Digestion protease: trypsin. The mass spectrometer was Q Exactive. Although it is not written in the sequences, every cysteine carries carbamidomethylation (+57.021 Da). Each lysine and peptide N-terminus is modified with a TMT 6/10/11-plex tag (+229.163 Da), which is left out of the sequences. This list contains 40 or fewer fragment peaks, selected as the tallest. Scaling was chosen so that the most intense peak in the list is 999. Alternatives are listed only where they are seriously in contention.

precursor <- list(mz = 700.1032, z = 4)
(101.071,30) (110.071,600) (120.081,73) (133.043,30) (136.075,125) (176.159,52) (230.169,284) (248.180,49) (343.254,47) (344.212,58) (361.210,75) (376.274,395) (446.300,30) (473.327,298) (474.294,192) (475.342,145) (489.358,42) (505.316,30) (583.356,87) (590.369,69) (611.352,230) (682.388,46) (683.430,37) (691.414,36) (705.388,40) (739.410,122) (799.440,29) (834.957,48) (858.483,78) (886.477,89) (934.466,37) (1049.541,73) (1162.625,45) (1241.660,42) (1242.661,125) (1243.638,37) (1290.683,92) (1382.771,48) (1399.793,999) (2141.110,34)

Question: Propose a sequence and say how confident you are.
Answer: MIHAGFYLQHLCYNDDDVK 99%

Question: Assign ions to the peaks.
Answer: 101.071 = Imm-Q, 110.071 = Imm-H, 120.081 = Imm-F, 133.043 = Imm-C(cam), 136.075 = Imm-Y, 230.169 = intact tag, 361.210 = b1, 376.274 = y1, 446.300 = a2, 474.294 = b2, 475.342 = y2, 583.356 = a3, 590.369 = y3, 611.352 = b3, 682.388 = b4, 739.410 = b5, 858.483 = a6, 886.477 = b6, 934.466 = y6, 1049.541 = b7, 1162.625 = b8, 1290.683 = b9

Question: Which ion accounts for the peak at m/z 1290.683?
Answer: m/z 1290.683, ion b9, the first 9 residues (MIHAGFYLQ), charge 1+.

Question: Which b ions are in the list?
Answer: b1, b2, b3, b4, b5, b6, b7, b8 and b9.